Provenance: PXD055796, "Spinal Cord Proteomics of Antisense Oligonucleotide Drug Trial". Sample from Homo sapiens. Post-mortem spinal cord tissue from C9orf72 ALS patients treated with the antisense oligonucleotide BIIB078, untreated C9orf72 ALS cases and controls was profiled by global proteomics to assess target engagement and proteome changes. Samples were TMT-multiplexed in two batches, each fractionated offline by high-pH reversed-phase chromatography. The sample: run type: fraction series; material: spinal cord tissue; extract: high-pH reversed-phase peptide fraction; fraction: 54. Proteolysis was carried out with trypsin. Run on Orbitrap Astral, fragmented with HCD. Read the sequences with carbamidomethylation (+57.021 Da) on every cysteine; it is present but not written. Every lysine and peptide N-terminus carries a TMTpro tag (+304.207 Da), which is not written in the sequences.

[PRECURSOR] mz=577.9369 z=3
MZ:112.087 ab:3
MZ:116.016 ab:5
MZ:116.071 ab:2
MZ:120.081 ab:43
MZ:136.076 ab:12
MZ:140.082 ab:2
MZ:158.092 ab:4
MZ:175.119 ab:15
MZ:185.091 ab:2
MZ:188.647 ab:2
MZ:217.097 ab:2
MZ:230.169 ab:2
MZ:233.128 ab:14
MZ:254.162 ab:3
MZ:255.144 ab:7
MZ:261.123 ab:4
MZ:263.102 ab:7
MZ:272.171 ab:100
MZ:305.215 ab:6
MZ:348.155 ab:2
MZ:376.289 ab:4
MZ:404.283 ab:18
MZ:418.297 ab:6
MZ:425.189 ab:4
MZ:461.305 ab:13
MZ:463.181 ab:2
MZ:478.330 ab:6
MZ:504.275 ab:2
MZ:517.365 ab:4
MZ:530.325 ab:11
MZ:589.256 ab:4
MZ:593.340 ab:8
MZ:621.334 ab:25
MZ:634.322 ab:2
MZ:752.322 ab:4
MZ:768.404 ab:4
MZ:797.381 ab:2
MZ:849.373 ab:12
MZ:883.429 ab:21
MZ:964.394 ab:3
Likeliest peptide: VGCFDPYSDDPR (almost certain)
Formula: C69[13C]7H111N17[15N]2O25S | Theoretical neutral mass: 1730.7895 Da | Precursor mass error: -0.3 ppm | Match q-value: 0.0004 | Species: Homo sapiens | Precursor neutral mass: 1730.789 Da | Residues the ladder does not order: S8-D10
Explained peaks: 175.119 = y1 +R | 272.171 = y2 +P | 589.256 = y5 +SDD | 752.322 = y6 +Y | 849.373 = y7 +P | 425.189 = y7^2 | 964.394 = y8 +D | 404.283 = b1 +V | 461.305 = b2 +G | 621.334 = b3 +C | 768.404 = b4 +F | 883.429 = b5 +D | 158.092 = y1-NH3 | 254.162 = y2-H2O | 255.144 = y2-NH3 | 376.289 = a1 | 593.340 = a3 | 233.128 = internal PY-CO | 261.123 = internal PY | 263.102 = internal FD | 348.155 = internal PYS | 463.181 = internal DPYS | 112.087 = Imm-R-NH3 | 120.081 = Imm-F | 136.076 = Imm-Y | 305.215 = cleaved tag